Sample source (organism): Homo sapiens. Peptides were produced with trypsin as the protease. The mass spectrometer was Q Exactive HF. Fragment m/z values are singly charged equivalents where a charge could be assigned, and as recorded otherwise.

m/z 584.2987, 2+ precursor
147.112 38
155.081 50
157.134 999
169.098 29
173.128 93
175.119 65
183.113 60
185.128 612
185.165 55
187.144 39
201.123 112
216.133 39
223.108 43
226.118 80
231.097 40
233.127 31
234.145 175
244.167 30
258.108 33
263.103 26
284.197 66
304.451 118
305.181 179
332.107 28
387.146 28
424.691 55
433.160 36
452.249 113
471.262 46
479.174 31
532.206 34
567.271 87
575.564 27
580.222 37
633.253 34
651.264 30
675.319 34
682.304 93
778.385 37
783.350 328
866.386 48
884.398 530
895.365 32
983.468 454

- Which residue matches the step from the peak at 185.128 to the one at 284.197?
  With a residue mass of 99.068, valine (V) matches the gap of 99.069.

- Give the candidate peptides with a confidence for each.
    AIVTTDDFASK | 0.99

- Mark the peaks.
  - y1, 147.112
- a2, 157.134
- VT-CO internal, 173.128
- VT-H2O internal, 183.113
- b2, 185.128
- VT internal, 201.123
- y2-H2O, 216.133
- y2, 234.145
- DF internal, 263.103
- b3, 284.197
- y3, 305.181
- TDD internal, 332.107
- y4, 452.249
- TDDF internal, 479.174
- y5, 567.271
- y6, 682.304
- y7, 783.350
- y8-H2O, 866.386
- y8, 884.398
- y9, 983.468

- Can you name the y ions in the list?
  y1, y2, y3, y4, y5, y6, y7, y8 and y9.